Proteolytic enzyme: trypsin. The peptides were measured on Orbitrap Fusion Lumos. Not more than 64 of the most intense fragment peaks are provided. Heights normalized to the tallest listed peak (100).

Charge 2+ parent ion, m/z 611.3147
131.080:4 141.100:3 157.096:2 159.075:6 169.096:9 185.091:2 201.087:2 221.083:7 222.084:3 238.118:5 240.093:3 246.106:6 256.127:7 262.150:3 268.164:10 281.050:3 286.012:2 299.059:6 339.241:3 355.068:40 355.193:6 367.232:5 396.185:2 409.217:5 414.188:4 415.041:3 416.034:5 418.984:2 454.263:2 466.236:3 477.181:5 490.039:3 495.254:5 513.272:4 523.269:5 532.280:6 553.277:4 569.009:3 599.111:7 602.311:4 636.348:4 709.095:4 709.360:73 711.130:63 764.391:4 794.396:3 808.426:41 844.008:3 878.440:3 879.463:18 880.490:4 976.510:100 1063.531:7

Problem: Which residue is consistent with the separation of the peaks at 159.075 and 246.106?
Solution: Spacing 87.031 -> serine (S), residue mass 87.032.

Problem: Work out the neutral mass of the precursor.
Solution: Using (m/z − 1.00728) × 2, the mass is 1220.615 Da.

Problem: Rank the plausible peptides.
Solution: SASPAVVGSGSFR
Probability correct: 99%
Other candidates: none close

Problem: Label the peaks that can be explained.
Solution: {"409.217": "y3+", "466.236": "y4+", "553.277": "y5+", "709.360": "y7+", "808.426": "y8+", "879.463": "y9+", "976.510": "y10+", "1063.531": "y11+", "532.280": "y11++", "159.075": "b2+", "246.106": "b3+", "414.188": "b5+", "513.272": "b6+", "523.269": "y11-H2O++", "396.185": "b5-H2O+", "495.254": "b6-H2O+", "131.080": "a2+", "602.311": "prec-H2O++", "141.100": "int. PA-CO", "157.096": "int. VG", "169.096": "int. PA", "185.091": "int. SP", "238.118": "int. ASP-H2O", "256.127": "int. ASP", "268.164": "int. PAV", "355.193": "int. SPAV", "367.232": "int. PAVV"}

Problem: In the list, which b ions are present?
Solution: b2, b3, b5 and b6.

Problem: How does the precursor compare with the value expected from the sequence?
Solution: Theoretical m/z 611.3148; mass error -0.1 ppm.